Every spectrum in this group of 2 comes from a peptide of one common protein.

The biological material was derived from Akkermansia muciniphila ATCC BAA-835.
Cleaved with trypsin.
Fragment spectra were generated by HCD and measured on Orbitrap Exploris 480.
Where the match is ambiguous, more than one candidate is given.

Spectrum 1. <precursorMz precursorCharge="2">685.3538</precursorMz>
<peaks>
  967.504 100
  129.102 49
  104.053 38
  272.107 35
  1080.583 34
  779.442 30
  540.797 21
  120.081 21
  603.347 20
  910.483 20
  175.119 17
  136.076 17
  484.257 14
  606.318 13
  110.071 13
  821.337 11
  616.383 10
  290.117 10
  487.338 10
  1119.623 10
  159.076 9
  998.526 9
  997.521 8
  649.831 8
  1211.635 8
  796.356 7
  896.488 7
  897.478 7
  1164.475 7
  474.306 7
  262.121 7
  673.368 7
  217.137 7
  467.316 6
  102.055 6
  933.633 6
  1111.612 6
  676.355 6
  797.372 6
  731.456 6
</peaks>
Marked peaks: 175.119 = y1, 487.338 = y4, 616.383 = y5, 779.442 = y6, 910.483 = y7, 967.504 = y8, 484.257 = y8^2+, 1080.583 = y9, 540.797 = y9^2+, 1211.635 = y10, 606.318 = y10^2+, 649.831 = y11^2+, 159.076 = b2, 290.117 = b3, 272.107 = b3-H2O, 262.121 = a3, 102.055 = E immonium, 104.053 = M immonium, 136.076 = Y immonium
Plausible peptides:
#1 ASMLGMYEKLAR - 99%
Likely co-fragmented peptide: ERFGSEDVEDTKLSADDLKELVSR, charge 4, m/z 685.34; its peaks: 474.306 = y4, 603.347 = y5, 821.337 = b7, 1164.475 = b10

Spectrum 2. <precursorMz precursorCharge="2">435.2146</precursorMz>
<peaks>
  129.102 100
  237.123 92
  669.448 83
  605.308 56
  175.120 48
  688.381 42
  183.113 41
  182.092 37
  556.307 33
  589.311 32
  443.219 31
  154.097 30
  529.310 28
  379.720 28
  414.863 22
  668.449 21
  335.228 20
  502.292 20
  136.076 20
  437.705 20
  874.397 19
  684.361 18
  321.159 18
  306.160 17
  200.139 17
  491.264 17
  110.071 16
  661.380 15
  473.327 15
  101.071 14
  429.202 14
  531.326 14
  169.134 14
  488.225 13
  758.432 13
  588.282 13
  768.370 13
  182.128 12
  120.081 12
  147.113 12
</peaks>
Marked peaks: 147.113 = y1, 321.159 = y3, 491.264 = y5, 605.308 = y6, 768.370 = y7, 129.102 = y1-H2O, 588.282 = y6-NH3, 237.123 = a2, 136.076 = Y immonium
Plausible peptides:
#1 TYNGLACK - 99%

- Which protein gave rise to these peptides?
  Uncharacterized protein (Amuc_0513, B2UNY1).

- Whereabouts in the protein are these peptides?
  TYNGLACK (256-263), ASMLGMYEKLAR (416-427).

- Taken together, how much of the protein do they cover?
  That is 20 of 733 residues, so 3%.